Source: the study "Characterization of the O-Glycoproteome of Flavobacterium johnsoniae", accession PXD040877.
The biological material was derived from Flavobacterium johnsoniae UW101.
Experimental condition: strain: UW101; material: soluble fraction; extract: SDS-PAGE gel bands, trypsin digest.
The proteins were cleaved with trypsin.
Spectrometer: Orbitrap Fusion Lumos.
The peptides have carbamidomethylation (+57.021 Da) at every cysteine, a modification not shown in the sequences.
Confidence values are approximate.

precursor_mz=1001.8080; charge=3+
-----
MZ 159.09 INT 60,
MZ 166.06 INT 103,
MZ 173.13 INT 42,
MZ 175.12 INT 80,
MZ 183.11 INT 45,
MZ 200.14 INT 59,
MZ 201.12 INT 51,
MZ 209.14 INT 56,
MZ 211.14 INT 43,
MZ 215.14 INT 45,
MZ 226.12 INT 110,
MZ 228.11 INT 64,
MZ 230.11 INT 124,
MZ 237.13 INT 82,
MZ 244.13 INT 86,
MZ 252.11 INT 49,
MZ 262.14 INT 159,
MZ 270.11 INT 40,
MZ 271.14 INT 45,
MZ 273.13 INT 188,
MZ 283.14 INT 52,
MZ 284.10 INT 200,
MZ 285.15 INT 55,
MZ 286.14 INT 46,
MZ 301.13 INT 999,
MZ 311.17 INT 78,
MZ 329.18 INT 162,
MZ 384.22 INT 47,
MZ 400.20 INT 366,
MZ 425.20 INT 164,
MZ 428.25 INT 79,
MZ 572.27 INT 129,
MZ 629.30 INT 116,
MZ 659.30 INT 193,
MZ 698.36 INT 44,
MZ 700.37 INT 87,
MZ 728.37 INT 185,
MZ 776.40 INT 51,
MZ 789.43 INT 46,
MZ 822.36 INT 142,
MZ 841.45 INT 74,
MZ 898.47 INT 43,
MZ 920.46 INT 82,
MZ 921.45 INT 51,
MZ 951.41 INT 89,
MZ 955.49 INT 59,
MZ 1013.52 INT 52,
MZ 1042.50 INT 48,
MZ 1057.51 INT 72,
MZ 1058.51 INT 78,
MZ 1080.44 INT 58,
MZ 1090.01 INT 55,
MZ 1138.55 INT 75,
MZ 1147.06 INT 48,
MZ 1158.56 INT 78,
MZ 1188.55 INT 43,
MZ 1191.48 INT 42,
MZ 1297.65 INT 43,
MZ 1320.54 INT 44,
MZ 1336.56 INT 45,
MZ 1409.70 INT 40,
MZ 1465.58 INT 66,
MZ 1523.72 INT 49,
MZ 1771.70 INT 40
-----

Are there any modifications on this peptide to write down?
None to report.

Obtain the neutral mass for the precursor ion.
3002.402 Da, i.e. (m/z − 1.00728) × 3.

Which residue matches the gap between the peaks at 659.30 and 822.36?
The gap comes to 163.06. The residue that fits is tyrosine (Y), residue mass 163.06.

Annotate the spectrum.
262.14: y2 +DK
425.20: y3 +Y
572.27: y4 +F
659.30: y5 +S
822.36: y6 +Y
951.41: y7 +E
1080.44: y8 +E
1336.56: y10 +QQ
301.13: b2 +YH
400.20: b3 +V
629.30: b5 +TQ
728.37: b6 +V
841.45: b7 +I
898.47: b8 +G
1297.65: b12
244.13: y2-H2O
1191.48: y9-NH3
273.13: a2
700.37: a6
173.13: internal VT-CO
183.11: internal VT-H2O
201.12: internal VT
209.14: internal HV-CO
230.11: internal TQ
237.13: internal HV
271.14: internal GNV
285.15: internal IGN
286.14: internal VAD
311.17: internal VTQ-H2O
329.18: internal VTQ
384.22: internal VIGN
428.25: internal VTQV

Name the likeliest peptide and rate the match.
* YHVTQVIGNVADKLEQQEEYSFYDK (99%)

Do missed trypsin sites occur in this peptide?
It contains 1, located after K13.

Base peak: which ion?
The ion b2 accounts for m/z 301.13: the first 2 residues (YH), charge 1+.

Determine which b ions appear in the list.
b2, b3, b5, b6, b7, b8 and b12.

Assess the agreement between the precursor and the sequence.
Calc. m/z 1001.8172, error -9.2 ppm.